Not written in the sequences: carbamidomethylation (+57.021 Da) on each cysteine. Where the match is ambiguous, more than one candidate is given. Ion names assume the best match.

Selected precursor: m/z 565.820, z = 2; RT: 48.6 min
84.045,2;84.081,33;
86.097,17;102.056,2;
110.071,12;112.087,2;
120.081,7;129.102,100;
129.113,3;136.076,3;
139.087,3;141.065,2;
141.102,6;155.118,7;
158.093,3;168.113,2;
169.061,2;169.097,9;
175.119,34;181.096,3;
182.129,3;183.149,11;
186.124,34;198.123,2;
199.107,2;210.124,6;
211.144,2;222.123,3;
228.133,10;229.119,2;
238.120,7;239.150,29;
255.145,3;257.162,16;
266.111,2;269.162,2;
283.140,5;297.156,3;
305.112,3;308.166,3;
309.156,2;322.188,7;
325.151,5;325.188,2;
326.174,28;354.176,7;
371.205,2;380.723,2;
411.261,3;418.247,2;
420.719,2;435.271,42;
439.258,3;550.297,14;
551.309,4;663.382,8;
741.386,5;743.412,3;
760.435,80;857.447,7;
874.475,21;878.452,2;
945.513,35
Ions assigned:
175.119  y1
322.188  y2
435.271  y3
550.297  y4
663.382  y5
760.435  y6
380.723  y6^2+
874.475  y7
945.513  y8
186.124  b2
257.162  b3
371.205  b4
158.093  y1-NH3
418.247  y3-NH3
743.412  y6-NH3
857.447  y7-NH3
168.113  b2-H2O
169.097  b2-NH3
239.150  b3-H2O
354.176  b4-NH3
183.149  int(PI-CO)
211.144  int(PI)
229.119  int(ID)
283.140  int(ANP)
325.188  int(NPI)
439.258  int(PIDL)
84.081  imm K-NH3
86.097  imm L/I
112.087  imm R-NH3
120.081  imm F
129.113  imm R
Candidates: {"GKANPIDLFR": "possible", "GKANPLDLFR": "possible"}
These differ only by I and L, which have the same mass.

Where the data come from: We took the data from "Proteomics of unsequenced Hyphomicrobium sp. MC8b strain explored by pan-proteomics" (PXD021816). The sample originates from Hyphomicrobium sp. MC8b. Differential label-free shotgun proteomics of the unsequenced dichloromethane-degrading bacterium Hyphomicrobium sp. MC8b grown with dichloromethane or methanol as sole carbon source (five biological replicates each in the study), searched against a pan-proteome database of 13 Hyphomicrobium genomes. The aim was to identify proteins needed for dichloromethane degradation, notably the DcmA dehalogenase. Conditions of this sample: strain: MC8b; material: cells; medium: mineral minimal medium; time: exponential phase; genome: PRJEB40967. Protein digestion was performed with trypsin. Data acquired on Q Exactive HF.